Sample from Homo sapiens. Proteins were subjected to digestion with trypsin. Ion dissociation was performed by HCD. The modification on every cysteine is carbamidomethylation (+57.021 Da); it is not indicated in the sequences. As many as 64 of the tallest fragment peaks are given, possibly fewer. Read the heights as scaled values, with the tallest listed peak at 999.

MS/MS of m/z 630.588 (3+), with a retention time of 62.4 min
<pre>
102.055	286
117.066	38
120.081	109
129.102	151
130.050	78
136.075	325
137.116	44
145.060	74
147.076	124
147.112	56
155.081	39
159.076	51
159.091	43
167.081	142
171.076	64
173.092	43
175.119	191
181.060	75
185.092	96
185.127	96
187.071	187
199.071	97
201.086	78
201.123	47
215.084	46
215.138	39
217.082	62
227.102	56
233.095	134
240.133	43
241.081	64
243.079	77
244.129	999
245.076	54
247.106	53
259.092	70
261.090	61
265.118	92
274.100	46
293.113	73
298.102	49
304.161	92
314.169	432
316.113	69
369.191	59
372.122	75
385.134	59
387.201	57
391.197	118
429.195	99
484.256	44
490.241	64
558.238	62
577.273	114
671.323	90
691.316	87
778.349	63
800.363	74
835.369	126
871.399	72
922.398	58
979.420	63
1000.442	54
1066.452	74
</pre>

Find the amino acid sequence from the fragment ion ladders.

Precursor record: m/z 630.588 | charge 3+ | neutral mass 1888.742 Da.

Take water plus a proton (19.018) as the start and read the y series from the C-terminus:
y1 175.119: +156.101 = R
y2 304.161: +129.042 = E
y3 490.241: +186.080 = W
y4 577.273: +87.032 = S
y5 691.316: +114.043 = N
y6 778.349: +87.033 = S
y7 835.369: +57.020 = G
y8 922.398: +87.029 = S
y9 979.420: +57.022 = G
y10 1066.452: +87.032 = S
Between the last y ion and the whole peptide (MH+): 823.30 = an unassigned stretch

Stepping through the b ions from the N-terminus, beginning from a proton (1.007):
b2 217.082: +216.075 = possibly D + T, or E + S
b3 274.100: +57.018 = G

Between the cleavages of b 274.100 and y 1066.452, by the precursor mass: 550.20 = an unassigned stretch

That gives {216.075}G{550.20}SGSGSNSWER; these steps do not settle the rest.

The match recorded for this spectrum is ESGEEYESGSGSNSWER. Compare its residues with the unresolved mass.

ES weighs 216.075, for the gap of 216.075.
EEYE weighs 550.191, for the gap of 550.20.
Calculated mass 1888.735 Da; observed 1888.742 Da.

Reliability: 99%
Assigned peaks:
Imm-Y 136.075
a1 102.055
y1 175.119
y7 835.369
y4 577.273
b2-H2O 199.071
y2 304.161
y5 691.316
y10 1066.452
int GEE 316.113
y3 490.241
y6 778.349
y9 979.420
b2 217.082
b4-H2O 385.134
y8 922.398
int GEE-H2O 298.102
b3 274.100
Imm-W 159.091